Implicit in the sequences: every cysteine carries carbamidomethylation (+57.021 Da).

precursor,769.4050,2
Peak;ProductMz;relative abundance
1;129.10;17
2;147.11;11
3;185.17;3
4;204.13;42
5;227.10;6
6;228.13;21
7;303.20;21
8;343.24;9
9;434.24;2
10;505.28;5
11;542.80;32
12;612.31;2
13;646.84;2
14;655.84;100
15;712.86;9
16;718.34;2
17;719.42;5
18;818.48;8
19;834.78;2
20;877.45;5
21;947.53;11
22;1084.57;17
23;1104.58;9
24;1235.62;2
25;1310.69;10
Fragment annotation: 147.11 (y1 +K); 204.13 (y2 +G); 303.20 (y3 +V); 434.24 (y4 +M); 505.28 (y5 +A); 719.42 (y7 +TI); 818.48 (y8 +V); 947.53 (y9 +E); 1084.57 (y10 +H); 542.80 (y10 2+); 1310.69 (y12 +PE); 655.84 (y12 2+); 712.86 (y13 2+ +N); 228.13 (b2 +LN); 1104.58 (b10); 1235.62 (b11 +M); 129.10 (y1-H2O); 646.84 (y12-H2O 2+); 227.10 (int(PE))
Top hit: LNPEHEVTIAMVGK (secure)
Modified residues: none
Chemical formula: C67H112N18O21S
Calculated mass: 1536.7970 Da
Error: -1.0 ppm
Cleavages seen: 11 of 13
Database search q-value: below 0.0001
Source protein: CTP synthase (pyrG, Q88MG1)
Protein positions: 283-296
Species: Pseudomonas putida
Order taken from the database: P3-E4, T8-I9

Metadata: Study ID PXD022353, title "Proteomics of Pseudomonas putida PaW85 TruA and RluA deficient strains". Sample from Pseudomonas putida KT2440. The sample: strain: PaW85 (KT2440 isogenic); material: whole cells; genotype: rluA deletion; medium: M9 glucose + casamino acids; time: mid-log phase. Proteins were digested with trypsin. Spectrometer: LTQ Orbitrap XL.